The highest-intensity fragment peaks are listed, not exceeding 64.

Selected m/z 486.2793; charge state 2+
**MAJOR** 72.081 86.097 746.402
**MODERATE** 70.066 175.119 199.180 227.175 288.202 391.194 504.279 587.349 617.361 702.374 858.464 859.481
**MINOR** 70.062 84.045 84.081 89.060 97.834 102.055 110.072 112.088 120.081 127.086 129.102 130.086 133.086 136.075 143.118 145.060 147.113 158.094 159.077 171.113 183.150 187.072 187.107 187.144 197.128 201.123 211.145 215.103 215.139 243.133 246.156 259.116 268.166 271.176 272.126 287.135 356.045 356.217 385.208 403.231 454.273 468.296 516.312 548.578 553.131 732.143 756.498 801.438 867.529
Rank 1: LGVDAIDLR
Chance of being right: 99%
Alternatives: -
Elemental formula: C42H74N12O14 | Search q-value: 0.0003 | Neutral mass: 970.544 Da
Fragment assignments: 175.119 y1, 288.202 y2, 403.231 y3, 516.312 y4, 587.349 y5, 702.374 y6, 801.438 y7, 858.464 y8, 171.113 b2, 385.208 b4, 158.094 y1-17, 271.176 y2-17, 143.118 a2, 159.077 internal DA-28, 187.072 internal DA, 187.107 internal VD-28, 215.103 internal VD, 272.126 internal GVD, 72.081 immonium V, 86.097 immonium L/I, 112.088 immonium R-17

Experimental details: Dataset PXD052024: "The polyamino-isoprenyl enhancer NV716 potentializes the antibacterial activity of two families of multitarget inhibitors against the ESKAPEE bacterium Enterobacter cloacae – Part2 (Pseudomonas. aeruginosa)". The sample comes from Pseudomonas aeruginosa BWHPSA046. Sample details: strain: PAO1; material: total cell lysate; extract: streptavidin enrichment of desthiobiotin-clicked proteins. The peptides result from digestion with trypsin. The mass spectrometer used for acquisition was Q Exactive Plus. The software merged each recognised isotope cluster into one peak at charge 1.